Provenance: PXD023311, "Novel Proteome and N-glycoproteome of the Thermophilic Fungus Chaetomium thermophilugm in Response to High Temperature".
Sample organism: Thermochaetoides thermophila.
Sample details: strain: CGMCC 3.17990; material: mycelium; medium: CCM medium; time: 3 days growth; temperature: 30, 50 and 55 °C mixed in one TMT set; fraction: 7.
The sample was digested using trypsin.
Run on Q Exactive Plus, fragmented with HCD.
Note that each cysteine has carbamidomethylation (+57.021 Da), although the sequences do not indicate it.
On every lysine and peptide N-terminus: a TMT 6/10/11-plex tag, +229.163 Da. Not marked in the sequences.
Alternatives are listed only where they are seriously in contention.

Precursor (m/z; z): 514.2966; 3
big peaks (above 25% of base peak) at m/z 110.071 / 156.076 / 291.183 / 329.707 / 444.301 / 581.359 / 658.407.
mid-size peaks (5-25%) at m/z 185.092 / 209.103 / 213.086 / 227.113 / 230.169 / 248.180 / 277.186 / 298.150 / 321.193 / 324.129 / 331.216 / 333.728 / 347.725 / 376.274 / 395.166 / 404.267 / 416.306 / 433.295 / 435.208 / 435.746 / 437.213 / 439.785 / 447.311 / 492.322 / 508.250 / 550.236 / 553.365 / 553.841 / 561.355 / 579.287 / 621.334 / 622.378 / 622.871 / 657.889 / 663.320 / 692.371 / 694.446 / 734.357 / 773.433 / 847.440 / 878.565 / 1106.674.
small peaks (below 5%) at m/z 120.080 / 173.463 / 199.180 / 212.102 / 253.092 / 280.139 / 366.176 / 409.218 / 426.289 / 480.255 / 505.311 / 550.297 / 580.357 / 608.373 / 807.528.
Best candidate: TIHILAIDHAAH (99%)
Mods: only the fixed ones
Elemental formula: C67[13C]4H114N19[15N]O18
Monoisotopic mass: 1539.8725 Da
Precursor mass error: -2.9 ppm
Explained intensity: 69%
Bond coverage: 11 of 11
Cleavage: one end was not made by the enzyme
Stretches of unproven order: none
Peak identities: 156.076 -> y1, 227.113 -> y2, 298.150 -> y3, 435.208 -> y4, 550.236 -> y5, 663.320 -> y6, 734.357 -> y7, 847.440 -> y8, 331.216 -> b1, 444.301 -> b2, 581.359 -> b3, 291.183 -> b3²⁺, 694.446 -> b4, 347.725 -> b4²⁺, 807.528 -> b5, 404.267 -> b5²⁺, 878.565 -> b6, 439.785 -> b6²⁺, 1106.674 -> b8, 553.841 -> b8²⁺, 657.889 -> b10²⁺, 209.103 -> y2-H2O, 280.139 -> y3-H2O, 426.289 -> b2-H2O, 416.306 -> a2, 553.365 -> a3, 253.092 -> internal DH, 324.129 -> internal DHA, 366.176 -> internal IDH, 395.166 -> internal DHAA, 437.213 -> internal AIDH, 110.071 -> imm. H, 230.169 -> cleaved tag